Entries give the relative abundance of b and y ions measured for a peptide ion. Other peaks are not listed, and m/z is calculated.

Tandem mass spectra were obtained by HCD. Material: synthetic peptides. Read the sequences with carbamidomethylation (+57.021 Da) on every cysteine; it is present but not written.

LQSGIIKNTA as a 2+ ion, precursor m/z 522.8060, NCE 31
[191.103,100] y2+|[242.150,1000] b2+|[305.146,50] y3+|[329.182,140] b3+|[386.203,70] b4+|[433.241,490] y4+|[466.264,50] y9++|[478.282,30] b9++|[499.287,70] b5+|[546.325,310] y5+
[612.372,20] b6+|[659.409,40] y6+|[716.430,150] y7+|[803.462,750] y8+|[854.509,30] b8+|[931.521,20] y9+

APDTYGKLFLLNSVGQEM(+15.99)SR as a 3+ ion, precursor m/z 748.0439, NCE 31
[169.097,90] b2+|[175.119,40] y1+|[262.151,30] y2+|[284.124,90] b3+|[333.647,10] y5++|[362.158,20] y6++|[385.172,90] b4+|[409.186,70] y3+|[411.692,30] y7++|[497.256,20] b9++
[538.229,110] y4+|[548.235,70] b5+|[553.798,40] b10++|[605.257,20] b6+|[610.340,30] b11++|[666.288,100] y5+|[667.361,20] b12++|[710.877,40] b13++|[723.309,1000] y6+|[733.352,40] b7+
[819.438,20] y14++|[822.377,230] y7+|[846.436,140] b8+|[847.948,30] y15++|[909.409,230] y8+|[929.480,30] y16++|[980.004,20] y17++|[993.504,110] b9+|[1023.452,260] y9+|[1037.517,50] y18++
[1106.588,160] b10+|[1136.536,80] y10+|[1219.672,60] b11+|[1249.620,30] y11+|[1333.715,30] b12+|[1396.689,20] y12+

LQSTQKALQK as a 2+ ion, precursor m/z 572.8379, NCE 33
[147.113,270] y1+|[242.150,540] b2+|[275.171,110] y2+|[329.182,70] b3+|[388.255,110] y3+|[408.751,30] y7++|[435.756,20] b8++|[452.267,110] y8++|[459.293,230] y4+|[499.785,40] b9++
[558.288,20] b5+|[587.388,160] y5+|[686.383,20] b6+|[715.446,120] y6+|[757.420,230] b7+|[816.494,230] y7+|[870.504,100] b8+|[903.526,1000] y8+|[998.563,50] b9+|[1031.584,40] y9+

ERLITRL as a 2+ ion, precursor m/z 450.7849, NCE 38
[132.102,1000] y1+|[286.151,320] b2+|[385.238,600] b6++|[386.264,300] y6++|[389.251,620] y3+|[502.335,930] y4+|[512.319,280] b4+|[613.367,280] b5+|[615.419,590] y5+

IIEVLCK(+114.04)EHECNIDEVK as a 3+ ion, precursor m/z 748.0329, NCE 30
[147.113,150] y1+|[227.175,420] b2+|[246.181,190] y2+|[356.218,250] b3+|[375.224,90] y3+|[455.286,80] b4+|[490.251,110] y4+|[572.259,30] y9++|[603.335,20] y5+|[717.378,50] y6+
[757.849,120] y11++|[837.864,550] y12++|[877.408,100] y7+|[894.406,660] y13++|[943.940,530] y14++|[1006.451,110] y8+|[1008.462,1000] y15++|[1065.004,200] y16++|[1143.510,120] y9+|[1272.552,80] y10+
[1514.690,40] y11+

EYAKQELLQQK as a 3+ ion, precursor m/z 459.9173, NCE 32
[147.113,140] y1+|[258.661,60] y4++|[275.171,300] y2+|[293.113,20] b2+|[403.230,220] y3+|[507.801,140] y8++|[516.314,1000] y4+|[543.319,130] y9++|[620.304,20] b5+|[624.851,20] y10++
[629.398,240] y5+|[749.346,30] b6+|[758.441,130] y6+|[886.499,140] y7+

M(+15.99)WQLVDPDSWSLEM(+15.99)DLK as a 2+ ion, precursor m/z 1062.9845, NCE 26
[147.113,40] y1+|[260.197,70] y2+|[334.122,440] b2+|[462.181,780] b3+|[522.259,60] y4+|[575.265,790] b4+|[651.302,120] y5+|[674.333,730] b5+|[764.386,50] y6+|[789.360,420] b6+
[851.418,210] y7+|[896.427,150] y15++|[1037.497,40] y8+|[1124.529,160] y9+|[1336.609,940] y11+|[1451.636,1000] y12+|[1550.704,460] y13+|[1663.788,300] y14+|[1791.847,40] y15+

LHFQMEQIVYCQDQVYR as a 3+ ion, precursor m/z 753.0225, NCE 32
[175.119,190] y1+|[251.150,100] b2+|[338.182,220] y2+|[393.684,110] b6++|[398.219,50] b3+|[437.251,120] y3+|[457.713,180] b7++|[484.716,110] y7++|[514.255,100] b8++|[526.277,160] b4+
[566.248,50] y8++|[657.318,170] b5+|[680.336,280] y5+|[786.360,280] b6+|[808.395,400] y6+|[914.419,830] b7+|[968.425,610] y7+|[1027.503,510] b8+|[1126.571,170] b9+|[1131.489,1000] y8+
[1230.557,320] y9+

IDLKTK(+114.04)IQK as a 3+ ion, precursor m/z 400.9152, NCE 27
[147.113,100] y1+|[229.118,120] b2+|[275.171,50] y2+|[388.255,40] y3+|[430.272,280] y6++|[486.814,420] y7++|[544.327,1000] y8++|[630.393,70] y4+|[731.441,340] y5+|[813.483,60] b6+
[859.536,120] y6+

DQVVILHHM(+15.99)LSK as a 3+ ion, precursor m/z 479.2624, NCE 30
[147.113,100] y1+|[234.145,120] y2+|[244.093,1000] b2+|[316.165,40] y5++|[343.161,140] b3+|[347.229,20] y3+|[384.695,280] y6++|[441.237,360] y7++|[442.230,70] b4+|[494.264,100] y4+
[497.779,550] y8++|[547.313,780] y9++|[596.847,690] y10++|[631.323,270] y5+|[768.382,320] y6+|[881.466,200] y7+|[994.550,120] y8+|[1093.619,20] y9+

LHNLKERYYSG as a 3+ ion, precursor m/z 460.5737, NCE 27
[163.071,250] y2+|[251.150,430] b2+|[303.690,20] b5++|[326.135,10] y3+|[365.193,150] b3+|[368.211,10] b6++|[446.262,50] b7++|[451.722,70] y7++|[478.277,80] b4+|[508.264,50] y8++
[527.793,110] b8++|[565.285,520] y9++|[609.325,240] b9++|[633.815,1000] y10++|[645.299,60] y5+|[652.841,180] b10++|[774.342,190] y6+|[902.437,90] y7+|[1015.521,50] y8+|[1129.564,30] y9+

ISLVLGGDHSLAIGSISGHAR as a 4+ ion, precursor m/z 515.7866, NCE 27
[175.119,60] y1+|[201.123,630] b2+|[220.622,20] y4++|[246.156,20] y2+|[264.138,110] y5++|[314.207,130] b3+|[320.680,80] y6++|[364.196,130] y7++|[383.215,50] y3+|[392.707,200] y8++
[413.276,140] b4+|[440.236,320] y4+|[449.249,70] y9++|[484.767,20] y10++|[490.264,20] b10++|[512.262,500] y16+++|[527.268,850] y5+|[549.957,740] y17+++|[582.980,440] y18+++|[620.674,300] y19+++
[640.353,210] y6+|[649.685,280] y20+++|[653.355,90] y13++|[727.385,170] y7+|[739.379,100] y15++|[767.890,830] y16++|[784.406,580] y8+|[824.432,1000] y17++|[873.966,270] y18++|[892.489,20] b9+
[897.490,90] y9+|[968.527,50] y10+|[979.521,20] b10+|[1163.642,30] b12+|[1168.643,20] y12+